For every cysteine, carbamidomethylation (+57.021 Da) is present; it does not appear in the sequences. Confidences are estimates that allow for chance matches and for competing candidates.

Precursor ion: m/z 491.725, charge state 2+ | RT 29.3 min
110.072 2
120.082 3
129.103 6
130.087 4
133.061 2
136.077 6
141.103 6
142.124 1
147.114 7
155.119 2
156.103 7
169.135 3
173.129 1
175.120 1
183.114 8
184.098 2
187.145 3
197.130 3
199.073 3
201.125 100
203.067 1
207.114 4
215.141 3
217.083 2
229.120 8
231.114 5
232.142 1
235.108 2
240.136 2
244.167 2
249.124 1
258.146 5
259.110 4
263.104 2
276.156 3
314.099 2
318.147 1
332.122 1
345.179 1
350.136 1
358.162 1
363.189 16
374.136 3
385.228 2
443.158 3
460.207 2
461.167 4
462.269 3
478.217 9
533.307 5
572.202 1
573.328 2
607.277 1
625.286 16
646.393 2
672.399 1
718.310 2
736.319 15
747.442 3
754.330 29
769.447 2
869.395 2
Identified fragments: 147.114: y1 | 276.156: y2 | 363.189: y3 | 478.217: y4 | 625.286: y5 | 754.330: y6 | 229.120: b2 | 358.162: b3 | 129.103: y1-H2O | 130.087: y1-NH3 | 258.146: y2-H2O | 345.179: y3-H2O | 460.207: y4-H2O | 607.277: y5-H2O | 736.319: y6-H2O | 201.125: a2 | 199.073: SE-H2O internal | 203.067: DS internal | 217.083: SE internal | 235.108: FD-CO internal | 263.104: FD internal | 350.136: FDS internal | 120.082: imm(F)
Matches:
  DIQ[+0.9840]FDSEK (0.99)
Elemental formula: C42H63N9O18 | Bonds covered: 6 of 7 | Protein: Polyunsaturated fatty acid 5-lipoxygenase (ALOX5, P09917) | Observed mass: 981.435 Da

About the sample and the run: The sample was taken from Homo sapiens. Digest: trypsin. The fragments were produced by HCD.